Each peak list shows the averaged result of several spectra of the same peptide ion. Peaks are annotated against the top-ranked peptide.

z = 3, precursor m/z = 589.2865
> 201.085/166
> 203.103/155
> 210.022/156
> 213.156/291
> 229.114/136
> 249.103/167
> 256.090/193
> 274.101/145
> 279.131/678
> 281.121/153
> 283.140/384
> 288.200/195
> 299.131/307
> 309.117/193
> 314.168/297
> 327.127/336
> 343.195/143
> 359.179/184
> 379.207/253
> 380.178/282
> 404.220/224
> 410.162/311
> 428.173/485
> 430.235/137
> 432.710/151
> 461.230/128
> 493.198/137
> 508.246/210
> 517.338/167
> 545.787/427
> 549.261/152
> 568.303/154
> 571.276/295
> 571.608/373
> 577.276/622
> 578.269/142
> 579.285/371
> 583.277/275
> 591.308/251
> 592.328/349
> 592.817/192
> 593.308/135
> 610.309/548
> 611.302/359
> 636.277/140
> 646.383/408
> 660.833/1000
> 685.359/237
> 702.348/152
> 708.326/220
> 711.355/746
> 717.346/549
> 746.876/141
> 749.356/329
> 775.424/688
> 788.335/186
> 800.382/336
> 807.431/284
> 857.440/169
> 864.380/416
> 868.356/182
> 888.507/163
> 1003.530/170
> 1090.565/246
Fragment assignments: 517.338 y4; 646.383 y5; 775.424 y6; 888.507 y7; 1003.530 y8; 1090.565 y9; 545.787 y9²⁺; 610.309 y10²⁺; 660.833 y11²⁺; 711.355 y12²⁺; 746.876 y13²⁺; 274.101 b3; 379.207 y6-H2O²⁺; 702.348 y12-H2O²⁺; 256.090 b3-H2O; 327.127 b4-H2O; 428.173 b5-H2O; 583.277 precursor-H2O³⁺
Leading candidate: EGSATTESDIEETLKR (very high, 99%)
Mods: none; Formula: C71H120N20O32; Share of listed intensity explained: 36%; Cleavages seen: 10 of 15; From protein: Phosphoenolpyruvate carboxylase 1 (PEP1, P04711); Species: Zea mays

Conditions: Organism(s): Zea mays. Which fragmentation method? CID.